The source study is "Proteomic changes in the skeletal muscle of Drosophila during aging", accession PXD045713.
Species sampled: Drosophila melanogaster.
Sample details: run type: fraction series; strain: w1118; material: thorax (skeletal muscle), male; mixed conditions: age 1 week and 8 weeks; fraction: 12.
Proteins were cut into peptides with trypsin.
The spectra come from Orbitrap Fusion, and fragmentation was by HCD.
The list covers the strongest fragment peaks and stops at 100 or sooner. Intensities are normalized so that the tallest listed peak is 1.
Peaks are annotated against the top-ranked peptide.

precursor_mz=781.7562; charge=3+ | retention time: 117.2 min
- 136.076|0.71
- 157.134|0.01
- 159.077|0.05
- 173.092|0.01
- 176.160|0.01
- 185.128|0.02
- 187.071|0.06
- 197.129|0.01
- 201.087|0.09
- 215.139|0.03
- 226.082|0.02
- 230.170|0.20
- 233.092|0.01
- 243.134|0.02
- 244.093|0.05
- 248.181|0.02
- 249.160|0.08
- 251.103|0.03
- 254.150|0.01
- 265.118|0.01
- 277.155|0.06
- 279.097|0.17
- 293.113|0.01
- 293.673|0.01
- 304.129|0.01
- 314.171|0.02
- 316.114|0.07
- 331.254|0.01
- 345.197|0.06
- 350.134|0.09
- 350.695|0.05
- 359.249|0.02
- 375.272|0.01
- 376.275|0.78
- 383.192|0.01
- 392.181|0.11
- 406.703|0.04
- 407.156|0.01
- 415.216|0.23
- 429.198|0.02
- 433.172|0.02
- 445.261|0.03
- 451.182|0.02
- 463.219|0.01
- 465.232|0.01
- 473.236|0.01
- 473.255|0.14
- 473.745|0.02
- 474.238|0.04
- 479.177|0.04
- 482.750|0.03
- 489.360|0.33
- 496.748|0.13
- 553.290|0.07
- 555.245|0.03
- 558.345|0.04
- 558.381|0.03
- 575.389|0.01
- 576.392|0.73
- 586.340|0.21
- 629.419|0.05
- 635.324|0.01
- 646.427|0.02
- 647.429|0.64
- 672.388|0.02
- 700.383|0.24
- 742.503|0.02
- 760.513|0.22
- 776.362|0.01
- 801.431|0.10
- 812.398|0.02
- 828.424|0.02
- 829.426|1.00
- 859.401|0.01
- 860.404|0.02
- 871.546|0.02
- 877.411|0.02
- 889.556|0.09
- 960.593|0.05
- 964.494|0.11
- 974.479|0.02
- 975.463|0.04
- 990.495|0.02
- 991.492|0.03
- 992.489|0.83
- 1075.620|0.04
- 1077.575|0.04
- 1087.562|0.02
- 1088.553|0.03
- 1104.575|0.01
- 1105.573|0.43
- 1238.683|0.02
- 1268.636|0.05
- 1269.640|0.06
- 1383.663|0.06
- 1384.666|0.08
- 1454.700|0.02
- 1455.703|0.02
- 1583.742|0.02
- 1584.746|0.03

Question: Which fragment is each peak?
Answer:
y1 +K[+229.1629]	376.28
y2 +L	489.36
y3 +S	576.39
y4 +A	647.43
y5 +L	760.51
y6 +E	889.56
y7 +A	960.59
y8 +D	1075.62
y9 +Y	1238.68
b1 +[+229.1629]-D	345.20
b2 +Q	473.26
b3 +L	586.34
b4 +N	700.38
b5 +E	829.43
b6 +Y	992.49
b7 +L	1105.57
b8 +Y	1268.64
b9 +D	1383.66
b10 +A	1454.70
b11 +E	1583.74
y1-NH3	359.25
y3-H2O	558.38
y4-H2O	629.42
y5-H2O	742.50
y6-H2O	871.55
b5-NH3	812.40
b6-H2O	974.48
b6-NH3	975.46
b7-H2O	1087.56
b7-NH3	1088.55
a2	445.26
a3	558.35
a4	672.39
a5	801.43
a6	964.49
a7	1077.58
int(LA-CO)	157.13
int(AS)	159.08
int(AE-CO)	173.09
int(LA)	185.13
int(DA)	187.07
int(AE)	201.09
int(EL-CO)	215.14
int(NE-H2O)	226.08
int(EL)	243.13
int(NE)	244.09
int(YL-CO)	249.16
int(YD-CO)	251.10
int(EY-CO)	265.12
int(YL)	277.16
int(YD)	279.10
int(EY)	293.11
int(AEL)	314.17
int(DAE)	316.11
int(YDA)	350.13
int(LYD)	392.18
int(NEY)	407.16
int(DAEL)	429.20
int(LYDA)	463.22
int(YDAE)	479.18
int(YLYD)	555.25
immonium Y	136.08
tag ion	230.17
b8 M+1	1269.64
b9 M+1	1384.67
b10 M+1	1455.70
b11 M+1	1584.75

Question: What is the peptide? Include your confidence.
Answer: [+229.1629]-DQLNEYLYDAELASLK[+229.1629] [99%]